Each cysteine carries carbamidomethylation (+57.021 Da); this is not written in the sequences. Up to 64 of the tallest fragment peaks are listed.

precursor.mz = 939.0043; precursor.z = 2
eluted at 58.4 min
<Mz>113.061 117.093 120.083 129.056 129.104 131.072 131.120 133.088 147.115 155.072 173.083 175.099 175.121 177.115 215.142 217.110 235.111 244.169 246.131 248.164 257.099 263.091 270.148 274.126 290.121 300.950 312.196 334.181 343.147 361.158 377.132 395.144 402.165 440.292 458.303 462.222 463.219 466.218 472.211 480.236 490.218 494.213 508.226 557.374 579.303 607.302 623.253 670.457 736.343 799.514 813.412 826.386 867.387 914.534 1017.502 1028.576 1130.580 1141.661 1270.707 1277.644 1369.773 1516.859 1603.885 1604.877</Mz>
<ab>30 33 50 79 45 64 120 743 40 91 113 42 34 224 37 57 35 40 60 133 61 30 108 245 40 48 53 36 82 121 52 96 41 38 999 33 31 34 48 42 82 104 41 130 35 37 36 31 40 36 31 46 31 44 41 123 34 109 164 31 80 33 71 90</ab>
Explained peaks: 120.083 (immonium F), 129.104 (y1-18), 147.115 (y1), 215.142 (LT internal), 235.111 (SF internal), 246.131 (a2), 248.164 (y2), 274.126 (b2), 312.196 (PLT internal), 334.181 (SFV internal), 343.147 (b3-18), 361.158 (b3), 377.132 (CSF-18 internal), 395.144 (CSF internal), 440.292 (y4-18), 458.303 (y4), 472.211 (ELND internal), 480.236 (a4), 490.218 (b4-18), 494.213 (CSFV internal), 508.226 (b4), 557.374 (y5), 579.303 (a5), 607.302 (b5), 670.457 (y6), 736.343 (b6), 914.534 (y8), 1028.576 (y9), 1141.661 (y10), 1270.707 (y11), 1369.773 (y12), 1516.859 (y13), 1603.885 (y14), 1604.877 (y14 isotope)
Peptide: ICSFVELNDEIVPLTK
Assignment confidence: 99%
Elemental formula: C84H137N19O27S
Error: +15.4 ppm
Bond coverage: 12 of 15
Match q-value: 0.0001
Organism: Carnobacterium maltaromaticum
Observed mass: 1875.994 Da

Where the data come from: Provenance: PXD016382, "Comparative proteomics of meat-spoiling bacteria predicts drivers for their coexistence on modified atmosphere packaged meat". Experimental condition: material: bacterial cells; medium: meat simulation medium; time: exponential growth phase. Protein cleavage by trypsin. Instrument: Q Exactive HF-X (fragmentation by HCD).